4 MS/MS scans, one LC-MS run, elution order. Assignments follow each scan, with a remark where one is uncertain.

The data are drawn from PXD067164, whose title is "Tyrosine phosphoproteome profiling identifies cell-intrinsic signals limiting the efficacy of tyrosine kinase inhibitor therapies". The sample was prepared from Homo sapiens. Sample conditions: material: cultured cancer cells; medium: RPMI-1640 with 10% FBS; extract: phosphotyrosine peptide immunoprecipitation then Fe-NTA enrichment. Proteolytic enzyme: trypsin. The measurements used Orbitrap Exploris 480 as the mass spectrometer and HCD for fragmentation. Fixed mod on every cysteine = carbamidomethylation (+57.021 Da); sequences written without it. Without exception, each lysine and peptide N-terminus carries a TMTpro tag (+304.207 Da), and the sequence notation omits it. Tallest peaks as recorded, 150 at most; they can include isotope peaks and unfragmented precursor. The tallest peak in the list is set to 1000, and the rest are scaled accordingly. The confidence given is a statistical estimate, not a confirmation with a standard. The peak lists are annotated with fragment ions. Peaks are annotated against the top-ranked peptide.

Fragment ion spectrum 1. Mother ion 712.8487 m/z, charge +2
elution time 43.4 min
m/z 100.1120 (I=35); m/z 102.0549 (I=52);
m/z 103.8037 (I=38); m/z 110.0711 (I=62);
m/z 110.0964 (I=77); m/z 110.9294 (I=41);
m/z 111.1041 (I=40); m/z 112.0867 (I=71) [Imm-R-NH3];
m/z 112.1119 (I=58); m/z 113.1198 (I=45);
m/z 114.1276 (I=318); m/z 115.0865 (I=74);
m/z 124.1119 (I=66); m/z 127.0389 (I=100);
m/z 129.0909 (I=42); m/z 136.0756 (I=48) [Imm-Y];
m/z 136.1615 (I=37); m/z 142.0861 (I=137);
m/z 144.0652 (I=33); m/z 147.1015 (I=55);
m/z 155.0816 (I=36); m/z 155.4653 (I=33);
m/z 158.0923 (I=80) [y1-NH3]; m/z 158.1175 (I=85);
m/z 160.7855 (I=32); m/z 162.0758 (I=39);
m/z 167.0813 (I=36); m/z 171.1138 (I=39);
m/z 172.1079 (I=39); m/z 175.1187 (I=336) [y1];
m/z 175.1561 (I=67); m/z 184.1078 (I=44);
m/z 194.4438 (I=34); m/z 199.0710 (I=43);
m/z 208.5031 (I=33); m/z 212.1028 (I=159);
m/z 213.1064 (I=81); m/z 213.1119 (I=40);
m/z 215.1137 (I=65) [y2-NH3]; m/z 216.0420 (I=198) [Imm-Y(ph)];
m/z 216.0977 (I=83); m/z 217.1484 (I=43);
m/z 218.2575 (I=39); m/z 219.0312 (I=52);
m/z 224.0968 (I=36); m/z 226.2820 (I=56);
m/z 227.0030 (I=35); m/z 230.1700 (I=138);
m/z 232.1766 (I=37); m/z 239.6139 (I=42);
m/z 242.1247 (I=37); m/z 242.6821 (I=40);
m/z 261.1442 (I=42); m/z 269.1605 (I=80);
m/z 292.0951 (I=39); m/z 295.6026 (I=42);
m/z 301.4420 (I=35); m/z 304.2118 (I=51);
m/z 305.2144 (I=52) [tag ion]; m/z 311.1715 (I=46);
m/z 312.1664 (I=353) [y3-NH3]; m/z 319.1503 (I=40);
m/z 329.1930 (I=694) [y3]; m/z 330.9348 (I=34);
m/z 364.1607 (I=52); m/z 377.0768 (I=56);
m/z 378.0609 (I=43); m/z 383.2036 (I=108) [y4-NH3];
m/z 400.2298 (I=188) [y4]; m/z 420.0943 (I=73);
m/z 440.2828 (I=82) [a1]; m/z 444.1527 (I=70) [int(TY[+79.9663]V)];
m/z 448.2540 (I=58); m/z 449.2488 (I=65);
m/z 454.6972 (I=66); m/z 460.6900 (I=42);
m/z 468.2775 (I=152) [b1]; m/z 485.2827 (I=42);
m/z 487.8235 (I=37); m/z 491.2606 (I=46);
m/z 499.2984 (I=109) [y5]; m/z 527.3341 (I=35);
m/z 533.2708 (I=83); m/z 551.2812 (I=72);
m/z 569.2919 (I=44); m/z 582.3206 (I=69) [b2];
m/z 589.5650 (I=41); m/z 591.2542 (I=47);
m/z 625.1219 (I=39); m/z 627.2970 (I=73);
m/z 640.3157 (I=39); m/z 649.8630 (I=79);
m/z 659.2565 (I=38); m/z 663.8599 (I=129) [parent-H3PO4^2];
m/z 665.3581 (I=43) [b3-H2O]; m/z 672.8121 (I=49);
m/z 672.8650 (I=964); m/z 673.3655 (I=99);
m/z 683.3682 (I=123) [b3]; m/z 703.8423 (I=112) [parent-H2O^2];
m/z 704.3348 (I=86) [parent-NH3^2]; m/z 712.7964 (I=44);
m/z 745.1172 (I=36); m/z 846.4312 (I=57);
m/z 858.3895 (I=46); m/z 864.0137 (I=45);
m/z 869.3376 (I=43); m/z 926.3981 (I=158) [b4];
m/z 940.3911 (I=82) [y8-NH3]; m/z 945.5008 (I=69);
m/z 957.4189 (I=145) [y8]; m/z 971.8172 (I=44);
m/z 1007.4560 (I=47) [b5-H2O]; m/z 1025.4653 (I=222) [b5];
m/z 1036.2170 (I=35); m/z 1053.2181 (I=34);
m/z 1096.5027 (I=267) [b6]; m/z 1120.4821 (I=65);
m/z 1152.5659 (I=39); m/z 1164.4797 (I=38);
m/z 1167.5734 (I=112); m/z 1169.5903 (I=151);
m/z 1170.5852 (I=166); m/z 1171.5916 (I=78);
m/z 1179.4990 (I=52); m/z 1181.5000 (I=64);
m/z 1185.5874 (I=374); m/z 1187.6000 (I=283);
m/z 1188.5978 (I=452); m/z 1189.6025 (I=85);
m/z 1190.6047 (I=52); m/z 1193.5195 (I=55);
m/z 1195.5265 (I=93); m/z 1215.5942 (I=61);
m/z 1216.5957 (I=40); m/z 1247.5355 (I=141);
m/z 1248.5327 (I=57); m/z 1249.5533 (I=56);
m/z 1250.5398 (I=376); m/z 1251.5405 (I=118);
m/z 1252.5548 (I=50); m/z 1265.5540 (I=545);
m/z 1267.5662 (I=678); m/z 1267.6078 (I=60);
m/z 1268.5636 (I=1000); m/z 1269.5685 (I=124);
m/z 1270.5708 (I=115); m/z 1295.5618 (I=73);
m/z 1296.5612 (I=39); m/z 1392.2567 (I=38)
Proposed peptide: YNTY[+79.9663]VAPGR
Probability correct: 0.99
Other contenders: none
Precursor mass error: +0.5 ppm | Bond coverage: 7 of 8 | Measured neutral mass: 1423.683 Da

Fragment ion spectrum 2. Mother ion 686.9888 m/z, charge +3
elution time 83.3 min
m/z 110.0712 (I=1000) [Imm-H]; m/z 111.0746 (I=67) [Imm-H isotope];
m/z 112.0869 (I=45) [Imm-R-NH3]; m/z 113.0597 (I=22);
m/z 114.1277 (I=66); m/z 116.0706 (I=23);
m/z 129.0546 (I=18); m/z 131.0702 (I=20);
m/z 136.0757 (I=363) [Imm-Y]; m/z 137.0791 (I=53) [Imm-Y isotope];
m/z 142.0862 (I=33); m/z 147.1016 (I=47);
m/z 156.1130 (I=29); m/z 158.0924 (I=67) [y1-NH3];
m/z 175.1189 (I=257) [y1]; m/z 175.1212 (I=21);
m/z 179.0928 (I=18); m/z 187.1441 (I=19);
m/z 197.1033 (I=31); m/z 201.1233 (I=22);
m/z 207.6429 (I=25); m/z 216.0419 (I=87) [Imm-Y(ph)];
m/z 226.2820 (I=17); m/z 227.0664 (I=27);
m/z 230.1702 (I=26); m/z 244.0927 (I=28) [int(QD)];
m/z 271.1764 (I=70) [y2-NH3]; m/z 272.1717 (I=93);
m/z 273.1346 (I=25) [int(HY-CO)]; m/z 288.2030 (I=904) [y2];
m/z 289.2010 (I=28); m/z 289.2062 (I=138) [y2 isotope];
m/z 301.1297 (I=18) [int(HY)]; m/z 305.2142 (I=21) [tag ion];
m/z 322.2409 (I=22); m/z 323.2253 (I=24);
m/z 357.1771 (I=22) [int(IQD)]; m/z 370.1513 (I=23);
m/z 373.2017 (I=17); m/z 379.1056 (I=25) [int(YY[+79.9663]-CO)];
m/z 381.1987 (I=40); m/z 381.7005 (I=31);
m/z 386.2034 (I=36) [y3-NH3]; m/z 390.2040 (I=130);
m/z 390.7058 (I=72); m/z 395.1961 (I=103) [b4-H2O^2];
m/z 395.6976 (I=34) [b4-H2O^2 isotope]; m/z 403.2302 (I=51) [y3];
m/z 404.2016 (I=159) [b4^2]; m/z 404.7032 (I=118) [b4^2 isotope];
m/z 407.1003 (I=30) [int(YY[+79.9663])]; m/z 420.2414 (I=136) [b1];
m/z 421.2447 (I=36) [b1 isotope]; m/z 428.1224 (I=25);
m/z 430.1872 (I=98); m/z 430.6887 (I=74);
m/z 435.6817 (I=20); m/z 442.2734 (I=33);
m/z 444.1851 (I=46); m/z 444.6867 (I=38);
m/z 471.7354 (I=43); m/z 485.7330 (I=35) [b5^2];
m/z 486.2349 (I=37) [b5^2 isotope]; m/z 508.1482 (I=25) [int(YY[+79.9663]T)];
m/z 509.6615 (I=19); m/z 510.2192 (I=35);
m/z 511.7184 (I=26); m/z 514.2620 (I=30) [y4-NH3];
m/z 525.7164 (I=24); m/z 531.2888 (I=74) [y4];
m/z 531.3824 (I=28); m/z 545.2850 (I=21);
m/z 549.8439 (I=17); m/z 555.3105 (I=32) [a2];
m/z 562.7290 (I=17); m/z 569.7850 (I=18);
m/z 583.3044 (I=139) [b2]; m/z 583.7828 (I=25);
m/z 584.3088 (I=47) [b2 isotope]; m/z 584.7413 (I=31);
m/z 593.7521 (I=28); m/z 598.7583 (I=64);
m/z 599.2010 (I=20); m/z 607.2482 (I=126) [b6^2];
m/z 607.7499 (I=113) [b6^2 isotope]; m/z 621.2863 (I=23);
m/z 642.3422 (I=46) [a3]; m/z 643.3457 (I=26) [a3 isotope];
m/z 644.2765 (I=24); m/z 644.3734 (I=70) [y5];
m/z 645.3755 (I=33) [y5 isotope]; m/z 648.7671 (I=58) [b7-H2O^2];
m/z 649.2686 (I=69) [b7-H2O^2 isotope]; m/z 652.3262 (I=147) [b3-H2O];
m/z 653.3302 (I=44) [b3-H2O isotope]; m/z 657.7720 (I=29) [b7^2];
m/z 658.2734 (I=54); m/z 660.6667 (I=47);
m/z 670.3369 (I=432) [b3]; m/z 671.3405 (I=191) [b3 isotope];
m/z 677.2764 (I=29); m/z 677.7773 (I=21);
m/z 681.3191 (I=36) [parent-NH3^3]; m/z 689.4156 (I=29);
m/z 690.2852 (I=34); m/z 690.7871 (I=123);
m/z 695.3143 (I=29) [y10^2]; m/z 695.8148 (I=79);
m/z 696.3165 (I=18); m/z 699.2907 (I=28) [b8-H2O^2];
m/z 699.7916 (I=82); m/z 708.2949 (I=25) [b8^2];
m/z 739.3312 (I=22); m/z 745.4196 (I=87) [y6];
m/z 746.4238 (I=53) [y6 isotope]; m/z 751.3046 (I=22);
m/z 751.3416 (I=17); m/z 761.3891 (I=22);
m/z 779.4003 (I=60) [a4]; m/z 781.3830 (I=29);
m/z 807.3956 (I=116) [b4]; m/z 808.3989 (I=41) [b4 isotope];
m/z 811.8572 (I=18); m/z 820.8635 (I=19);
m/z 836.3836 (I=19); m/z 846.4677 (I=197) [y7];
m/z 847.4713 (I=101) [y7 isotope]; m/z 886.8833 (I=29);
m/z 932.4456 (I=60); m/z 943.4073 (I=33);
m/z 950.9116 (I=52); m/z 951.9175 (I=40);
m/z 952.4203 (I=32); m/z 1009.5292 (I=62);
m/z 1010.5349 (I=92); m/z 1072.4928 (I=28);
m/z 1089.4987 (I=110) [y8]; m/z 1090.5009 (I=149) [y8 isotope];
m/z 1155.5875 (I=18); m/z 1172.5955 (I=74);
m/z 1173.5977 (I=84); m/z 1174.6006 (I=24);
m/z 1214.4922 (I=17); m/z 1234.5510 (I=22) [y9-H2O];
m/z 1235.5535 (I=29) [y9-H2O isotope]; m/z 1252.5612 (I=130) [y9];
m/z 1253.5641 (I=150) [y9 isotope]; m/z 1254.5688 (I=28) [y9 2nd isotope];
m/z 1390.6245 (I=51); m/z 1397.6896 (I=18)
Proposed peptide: DYSHYY[+79.9663]TTIQDLR
Probability correct: 0.75
Other contenders: DYSHY[+79.9663]YTTIQDLR (0.25)
Measured neutral mass: 2057.945 Da

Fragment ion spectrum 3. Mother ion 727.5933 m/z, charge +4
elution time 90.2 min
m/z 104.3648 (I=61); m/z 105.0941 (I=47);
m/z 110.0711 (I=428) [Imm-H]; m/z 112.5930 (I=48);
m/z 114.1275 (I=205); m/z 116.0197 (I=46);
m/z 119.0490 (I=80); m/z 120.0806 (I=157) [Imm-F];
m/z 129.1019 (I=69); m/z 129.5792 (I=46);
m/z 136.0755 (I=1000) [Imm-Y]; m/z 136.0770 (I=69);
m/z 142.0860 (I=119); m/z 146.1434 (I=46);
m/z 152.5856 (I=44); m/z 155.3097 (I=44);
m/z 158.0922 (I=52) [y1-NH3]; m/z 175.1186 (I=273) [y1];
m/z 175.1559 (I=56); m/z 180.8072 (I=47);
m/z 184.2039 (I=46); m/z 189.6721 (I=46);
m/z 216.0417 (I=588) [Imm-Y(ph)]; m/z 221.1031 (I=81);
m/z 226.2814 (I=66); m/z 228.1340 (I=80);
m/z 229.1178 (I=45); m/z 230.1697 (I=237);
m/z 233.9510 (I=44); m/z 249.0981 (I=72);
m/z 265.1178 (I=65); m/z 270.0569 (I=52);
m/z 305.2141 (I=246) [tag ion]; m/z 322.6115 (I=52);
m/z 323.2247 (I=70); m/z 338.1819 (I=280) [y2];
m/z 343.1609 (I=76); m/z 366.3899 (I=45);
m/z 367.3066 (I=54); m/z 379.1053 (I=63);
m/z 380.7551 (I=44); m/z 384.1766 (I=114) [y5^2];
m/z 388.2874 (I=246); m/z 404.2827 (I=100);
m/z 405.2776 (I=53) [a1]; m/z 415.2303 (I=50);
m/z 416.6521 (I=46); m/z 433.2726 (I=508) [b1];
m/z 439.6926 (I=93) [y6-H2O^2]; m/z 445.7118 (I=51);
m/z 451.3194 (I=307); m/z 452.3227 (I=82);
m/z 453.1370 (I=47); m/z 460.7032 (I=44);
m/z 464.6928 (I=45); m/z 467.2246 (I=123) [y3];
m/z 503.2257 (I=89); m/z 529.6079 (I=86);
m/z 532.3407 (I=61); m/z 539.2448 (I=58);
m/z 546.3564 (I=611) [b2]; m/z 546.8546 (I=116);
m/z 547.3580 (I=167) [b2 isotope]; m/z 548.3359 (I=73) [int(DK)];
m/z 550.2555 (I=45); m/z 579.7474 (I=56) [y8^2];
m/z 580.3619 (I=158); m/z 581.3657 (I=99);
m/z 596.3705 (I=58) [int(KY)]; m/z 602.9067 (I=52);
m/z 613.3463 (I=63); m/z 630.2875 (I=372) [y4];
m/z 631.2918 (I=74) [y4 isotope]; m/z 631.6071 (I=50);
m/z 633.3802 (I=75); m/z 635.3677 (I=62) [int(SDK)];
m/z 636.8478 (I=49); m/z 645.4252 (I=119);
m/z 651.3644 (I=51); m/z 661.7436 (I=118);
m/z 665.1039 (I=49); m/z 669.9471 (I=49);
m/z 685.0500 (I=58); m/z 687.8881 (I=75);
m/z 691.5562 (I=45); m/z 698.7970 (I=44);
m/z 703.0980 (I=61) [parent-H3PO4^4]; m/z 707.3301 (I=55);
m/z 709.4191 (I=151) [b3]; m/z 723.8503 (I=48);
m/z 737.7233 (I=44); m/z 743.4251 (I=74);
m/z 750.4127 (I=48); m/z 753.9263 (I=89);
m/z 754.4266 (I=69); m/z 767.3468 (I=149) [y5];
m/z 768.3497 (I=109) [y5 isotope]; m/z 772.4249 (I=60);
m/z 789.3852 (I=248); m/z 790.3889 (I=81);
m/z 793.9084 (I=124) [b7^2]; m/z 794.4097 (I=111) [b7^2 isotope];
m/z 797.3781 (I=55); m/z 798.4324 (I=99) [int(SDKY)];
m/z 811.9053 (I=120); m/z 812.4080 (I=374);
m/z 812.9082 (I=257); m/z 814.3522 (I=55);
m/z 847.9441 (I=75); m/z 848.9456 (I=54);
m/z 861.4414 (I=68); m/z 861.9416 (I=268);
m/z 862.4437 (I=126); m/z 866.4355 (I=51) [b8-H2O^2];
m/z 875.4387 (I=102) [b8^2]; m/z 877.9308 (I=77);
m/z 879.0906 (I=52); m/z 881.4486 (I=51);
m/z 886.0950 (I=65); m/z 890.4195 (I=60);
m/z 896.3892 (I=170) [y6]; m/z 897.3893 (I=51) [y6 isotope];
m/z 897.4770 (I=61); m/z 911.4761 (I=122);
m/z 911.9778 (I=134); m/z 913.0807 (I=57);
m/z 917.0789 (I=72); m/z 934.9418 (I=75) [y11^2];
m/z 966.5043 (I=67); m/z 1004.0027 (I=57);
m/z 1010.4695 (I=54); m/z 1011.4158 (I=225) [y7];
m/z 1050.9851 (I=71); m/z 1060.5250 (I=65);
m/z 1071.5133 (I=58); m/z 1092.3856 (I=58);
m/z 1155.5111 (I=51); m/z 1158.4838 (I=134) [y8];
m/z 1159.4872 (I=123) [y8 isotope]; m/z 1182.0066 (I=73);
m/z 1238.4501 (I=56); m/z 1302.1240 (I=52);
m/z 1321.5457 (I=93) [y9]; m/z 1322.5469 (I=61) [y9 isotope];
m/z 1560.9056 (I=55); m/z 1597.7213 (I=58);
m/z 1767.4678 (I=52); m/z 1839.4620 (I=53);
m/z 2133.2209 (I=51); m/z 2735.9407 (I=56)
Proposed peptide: QIYY[+79.9663]SDKYFDEHYEYR
Probability correct: 0.55
Other contenders: QIY[+79.9663]YSDKYFDEHYEYR (0.40); QIYYS[+79.9663]DKYFDEHYEYR (0.05)
Measured neutral mass: 2906.344 Da

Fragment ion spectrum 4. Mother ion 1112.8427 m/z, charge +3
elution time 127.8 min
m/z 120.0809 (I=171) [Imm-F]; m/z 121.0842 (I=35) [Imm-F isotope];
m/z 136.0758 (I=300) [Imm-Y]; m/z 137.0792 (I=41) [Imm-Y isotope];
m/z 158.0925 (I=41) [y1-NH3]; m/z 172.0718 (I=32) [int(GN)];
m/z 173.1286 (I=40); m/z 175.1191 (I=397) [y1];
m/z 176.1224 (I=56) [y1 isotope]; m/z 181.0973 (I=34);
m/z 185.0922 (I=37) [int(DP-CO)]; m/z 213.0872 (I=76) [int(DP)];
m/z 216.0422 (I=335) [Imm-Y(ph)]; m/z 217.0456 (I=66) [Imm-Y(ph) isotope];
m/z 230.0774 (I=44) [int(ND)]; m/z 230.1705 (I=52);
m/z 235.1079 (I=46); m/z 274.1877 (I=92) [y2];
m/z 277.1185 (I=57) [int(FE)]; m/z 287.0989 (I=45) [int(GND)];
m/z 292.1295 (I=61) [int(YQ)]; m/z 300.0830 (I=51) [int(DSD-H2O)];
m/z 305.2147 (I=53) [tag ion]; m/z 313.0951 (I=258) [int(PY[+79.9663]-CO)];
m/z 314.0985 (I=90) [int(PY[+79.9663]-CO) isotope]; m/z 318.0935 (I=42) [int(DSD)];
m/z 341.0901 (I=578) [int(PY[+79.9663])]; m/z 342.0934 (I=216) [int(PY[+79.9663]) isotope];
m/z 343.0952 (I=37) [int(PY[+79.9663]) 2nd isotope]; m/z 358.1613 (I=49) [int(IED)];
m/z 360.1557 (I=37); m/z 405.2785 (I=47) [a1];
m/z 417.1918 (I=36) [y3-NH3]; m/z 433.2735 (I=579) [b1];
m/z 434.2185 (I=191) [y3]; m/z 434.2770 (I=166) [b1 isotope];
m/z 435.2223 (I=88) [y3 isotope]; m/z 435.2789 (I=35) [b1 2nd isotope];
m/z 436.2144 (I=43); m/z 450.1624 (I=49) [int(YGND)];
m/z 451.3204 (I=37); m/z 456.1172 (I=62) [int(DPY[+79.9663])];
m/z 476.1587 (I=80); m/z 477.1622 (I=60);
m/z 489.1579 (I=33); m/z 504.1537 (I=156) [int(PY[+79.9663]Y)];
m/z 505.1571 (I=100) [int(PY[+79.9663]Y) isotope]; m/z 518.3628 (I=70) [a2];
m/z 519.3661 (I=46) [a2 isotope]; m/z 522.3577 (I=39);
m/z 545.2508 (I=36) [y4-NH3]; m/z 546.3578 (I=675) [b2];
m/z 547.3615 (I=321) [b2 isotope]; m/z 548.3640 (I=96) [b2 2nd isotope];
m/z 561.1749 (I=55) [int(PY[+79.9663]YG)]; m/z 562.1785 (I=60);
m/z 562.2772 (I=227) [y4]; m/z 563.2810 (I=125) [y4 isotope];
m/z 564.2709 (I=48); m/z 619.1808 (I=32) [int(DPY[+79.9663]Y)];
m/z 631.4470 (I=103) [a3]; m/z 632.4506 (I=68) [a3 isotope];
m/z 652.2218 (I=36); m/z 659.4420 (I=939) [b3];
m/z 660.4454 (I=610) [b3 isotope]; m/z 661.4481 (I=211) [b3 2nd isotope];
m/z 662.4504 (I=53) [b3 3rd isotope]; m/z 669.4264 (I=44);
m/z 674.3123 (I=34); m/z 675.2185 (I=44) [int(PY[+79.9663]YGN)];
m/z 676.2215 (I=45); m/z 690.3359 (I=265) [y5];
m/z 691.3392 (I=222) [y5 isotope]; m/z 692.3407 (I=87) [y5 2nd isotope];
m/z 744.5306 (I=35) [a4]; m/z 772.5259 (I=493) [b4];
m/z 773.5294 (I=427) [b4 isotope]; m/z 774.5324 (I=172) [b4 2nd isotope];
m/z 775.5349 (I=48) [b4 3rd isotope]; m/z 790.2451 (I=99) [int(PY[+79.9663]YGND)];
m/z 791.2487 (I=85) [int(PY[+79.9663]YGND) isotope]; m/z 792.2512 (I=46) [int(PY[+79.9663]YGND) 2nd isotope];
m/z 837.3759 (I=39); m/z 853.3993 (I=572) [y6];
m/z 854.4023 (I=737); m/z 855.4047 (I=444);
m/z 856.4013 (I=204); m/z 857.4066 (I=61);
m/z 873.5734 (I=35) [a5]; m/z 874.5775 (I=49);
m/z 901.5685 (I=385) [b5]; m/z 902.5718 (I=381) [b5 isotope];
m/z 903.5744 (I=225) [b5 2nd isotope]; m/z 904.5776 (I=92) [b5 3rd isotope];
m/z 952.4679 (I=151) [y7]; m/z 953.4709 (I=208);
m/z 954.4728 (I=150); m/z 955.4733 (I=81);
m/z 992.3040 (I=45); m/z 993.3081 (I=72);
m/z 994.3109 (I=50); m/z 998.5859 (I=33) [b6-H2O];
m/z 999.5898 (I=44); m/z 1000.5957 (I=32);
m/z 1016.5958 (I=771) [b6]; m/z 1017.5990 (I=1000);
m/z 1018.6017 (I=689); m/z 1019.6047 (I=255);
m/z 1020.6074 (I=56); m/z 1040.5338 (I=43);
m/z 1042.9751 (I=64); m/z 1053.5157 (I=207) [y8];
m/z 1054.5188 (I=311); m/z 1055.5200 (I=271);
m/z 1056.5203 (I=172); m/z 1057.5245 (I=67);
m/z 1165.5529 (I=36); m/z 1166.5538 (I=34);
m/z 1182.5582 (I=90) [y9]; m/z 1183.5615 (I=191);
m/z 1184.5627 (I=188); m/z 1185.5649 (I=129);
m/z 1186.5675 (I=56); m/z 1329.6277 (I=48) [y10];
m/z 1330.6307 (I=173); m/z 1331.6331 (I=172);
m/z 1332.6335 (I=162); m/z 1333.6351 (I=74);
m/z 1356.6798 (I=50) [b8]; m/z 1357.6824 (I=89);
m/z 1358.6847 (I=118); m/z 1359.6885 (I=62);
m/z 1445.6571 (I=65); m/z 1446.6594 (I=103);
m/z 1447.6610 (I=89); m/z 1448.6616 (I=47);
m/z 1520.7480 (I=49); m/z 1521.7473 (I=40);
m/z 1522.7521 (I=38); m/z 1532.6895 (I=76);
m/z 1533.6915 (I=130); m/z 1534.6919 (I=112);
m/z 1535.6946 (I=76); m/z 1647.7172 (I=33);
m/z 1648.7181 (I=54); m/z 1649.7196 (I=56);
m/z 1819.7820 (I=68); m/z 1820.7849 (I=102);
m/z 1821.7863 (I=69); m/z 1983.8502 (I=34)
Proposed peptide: QLIIEDPY[+79.9663]YGNDSDFETVYQQCVR
Probability correct: 0.90
Other contenders: QLIIEDPYY[+79.9663]GNDSDFETVYQQCVR (0.10)
Precursor mass error: +1.3 ppm | Bond coverage: 17 of 23 | Measured neutral mass: 3335.506 Da